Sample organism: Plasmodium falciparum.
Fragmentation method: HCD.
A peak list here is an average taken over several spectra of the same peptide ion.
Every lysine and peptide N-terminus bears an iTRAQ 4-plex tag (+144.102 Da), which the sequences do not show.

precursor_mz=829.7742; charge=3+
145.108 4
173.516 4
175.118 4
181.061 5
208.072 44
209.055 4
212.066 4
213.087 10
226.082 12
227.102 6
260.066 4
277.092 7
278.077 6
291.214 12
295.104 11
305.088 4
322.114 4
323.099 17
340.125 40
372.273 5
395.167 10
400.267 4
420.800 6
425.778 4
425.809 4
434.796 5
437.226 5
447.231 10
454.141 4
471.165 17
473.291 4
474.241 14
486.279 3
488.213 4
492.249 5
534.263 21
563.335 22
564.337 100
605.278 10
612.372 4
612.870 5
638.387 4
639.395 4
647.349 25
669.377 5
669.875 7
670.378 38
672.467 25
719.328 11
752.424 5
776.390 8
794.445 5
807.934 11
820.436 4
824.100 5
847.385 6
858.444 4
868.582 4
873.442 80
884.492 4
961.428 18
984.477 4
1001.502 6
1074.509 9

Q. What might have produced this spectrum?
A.
1) VGVKPVGSDPDFQPELSGAGSR (prob. 99%)

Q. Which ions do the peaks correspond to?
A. 564.337 [b9++] | 873.442 [y9] | 670.378 [b11++] | 647.349 [y7] | 672.467 [b4] | 534.263 [y6] | 807.934 [b13++] | 213.087 [int(DP)] | 447.231 [y5] | 776.390 [y8] | 1001.502 [y10] | 227.102 [int(PE)] | 612.870 [b10++] | 372.273 [a3] | 824.100 [precursor-NH3+++] | 437.226 [y9++] | 492.249 [y10-H2O++] | 434.796 [b6++] | 400.267 [b3] | 145.108 [cleaved tag] | 175.118 [y1] | 984.477 [y10-NH3] | 488.213 [int(PDFQ)] | 868.582 [b6]